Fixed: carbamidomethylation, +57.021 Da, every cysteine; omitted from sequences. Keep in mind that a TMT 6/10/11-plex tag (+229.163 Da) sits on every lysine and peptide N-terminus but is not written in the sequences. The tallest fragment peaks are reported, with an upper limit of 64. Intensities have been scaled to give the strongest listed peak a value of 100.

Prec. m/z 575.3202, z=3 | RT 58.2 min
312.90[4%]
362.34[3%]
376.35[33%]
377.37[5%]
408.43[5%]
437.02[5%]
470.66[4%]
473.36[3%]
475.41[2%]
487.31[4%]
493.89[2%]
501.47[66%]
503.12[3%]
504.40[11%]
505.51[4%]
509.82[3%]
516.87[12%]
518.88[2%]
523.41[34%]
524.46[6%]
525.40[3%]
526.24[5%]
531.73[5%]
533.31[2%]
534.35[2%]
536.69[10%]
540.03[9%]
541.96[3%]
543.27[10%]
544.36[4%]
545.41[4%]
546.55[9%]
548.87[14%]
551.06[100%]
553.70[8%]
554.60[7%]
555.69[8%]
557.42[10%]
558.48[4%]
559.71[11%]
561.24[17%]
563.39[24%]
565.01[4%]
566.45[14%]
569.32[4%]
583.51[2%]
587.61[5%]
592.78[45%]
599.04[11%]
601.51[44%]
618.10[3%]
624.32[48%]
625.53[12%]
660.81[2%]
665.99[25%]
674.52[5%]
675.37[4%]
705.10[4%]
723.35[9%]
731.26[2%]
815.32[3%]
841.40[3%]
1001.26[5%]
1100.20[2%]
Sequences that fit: {"HFTAEGEVTFK": "very high, 98%"}
PTMs: only the fixed ones; Molecular formula: C74[13C]8H124N16[15N]2O22; Calculated monoisotopic mass: 1722.9347 Da; Mass error: +2.4 ppm; Intensity explained: 53%; Cleavages seen: 6 of 10; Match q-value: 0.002; Observed mass: 1722.939 Da; Residues whose order the peaks leave open: H1-T3, A4-E5, G6-E7
Assigned peaks: [(376.35, "y(1)"), (377.37, "y(1) iso1"), (408.43, "b(5)^2"), (501.47, "b(7)^2"), (523.41, "y(2)"), (524.46, "y(2) iso1"), (546.55, "y(8)-H2O^2"), (551.06, "b(8)^2"), (555.69, "y(8)^2"), (601.51, "b(9)^2"), (624.32, "y(3)"), (665.99, "b(10)-H2O^2"), (723.35, "y(4)"), (815.32, "b(5)")]

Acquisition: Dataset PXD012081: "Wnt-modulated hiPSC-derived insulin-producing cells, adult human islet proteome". Organism of origin: Homo sapiens. The sample: run type: fraction series; material: hiPSC-derived pancreatic endocrine cells and adult pancreatic islets (mixed in TMT pool); extract: basic pH reversed-phase peptide fraction. Proteins were cut into peptides with trypsin. Measured on Orbitrap Fusion (CID). Expect fragment mass errors of up to 0.5 m/z.